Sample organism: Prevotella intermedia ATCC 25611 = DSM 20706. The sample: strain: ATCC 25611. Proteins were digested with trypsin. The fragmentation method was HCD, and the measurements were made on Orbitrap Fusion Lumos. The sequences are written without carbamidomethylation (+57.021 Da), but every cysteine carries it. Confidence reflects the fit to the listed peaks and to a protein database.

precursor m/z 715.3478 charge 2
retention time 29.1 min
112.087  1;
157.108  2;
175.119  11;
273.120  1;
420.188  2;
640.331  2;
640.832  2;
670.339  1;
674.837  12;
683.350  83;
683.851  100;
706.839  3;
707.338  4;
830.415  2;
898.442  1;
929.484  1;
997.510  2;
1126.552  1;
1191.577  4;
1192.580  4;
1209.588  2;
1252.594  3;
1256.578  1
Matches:
1. RM(ox)EVYAQVFDR - 90%
Modified residues: oxidation on M2
Chemical formula: C62H96N18O19S
Monoisotopic mass: 1428.6820 Da
Precursor error: -0.7 ppm
Bond coverage: 4 of 10
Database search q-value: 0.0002
Observed mass: 1428.681 Da
Annotation:
112.087 imm R-NH3
157.108 y1-H2O
175.119 y1
273.120 y2-NH3
420.188 y3-NH3
683.350 prec-CH4SO++
683.851 prec-CH4SO++ iso1
706.839 prec-NH3++
707.338 prec-NH3++ iso1
830.415 b7-CH4SO
898.442 y7
929.484 b8-CH4SO
997.510 y8
1126.552 y9
1191.577 b10-CH4SO
1192.580 b10-CH4SO iso1
1209.588 y10-CH4SO
1256.578 y10-NH3